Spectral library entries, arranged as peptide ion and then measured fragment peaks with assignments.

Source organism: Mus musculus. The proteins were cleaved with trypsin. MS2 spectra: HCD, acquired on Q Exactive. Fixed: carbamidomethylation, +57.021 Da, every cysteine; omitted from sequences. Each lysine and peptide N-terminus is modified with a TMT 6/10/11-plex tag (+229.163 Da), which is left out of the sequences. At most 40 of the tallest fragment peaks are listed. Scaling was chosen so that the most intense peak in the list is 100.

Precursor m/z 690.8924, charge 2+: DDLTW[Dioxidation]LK
110.072 4
120.081 15
136.076 12
158.092 4
163.087 3
173.150 4
175.119 12
176.160 5
186.153 7
188.160 7
191.048 6
229.118 3 internal DL
230.170 76 tag ion
248.181 31
273.212 30
302.080 7
324.687 5
325.188 7
328.096 3
345.197 100 b1+
345.223 7
376.276 31 y1+
389.207 4
460.224 30 b2+
474.266 7
485.328 4
489.360 11 y2+
573.305 3 b3+
573.338 4
674.358 5 b4+
707.427 5 y3+
808.477 6 y4+
892.426 9 b5+
921.560 13 y5+
977.515 3
1036.587 26 y6+
1151.620 4
1222.644 3
1223.651 8
1225.658 12
Confidence in the match: very likely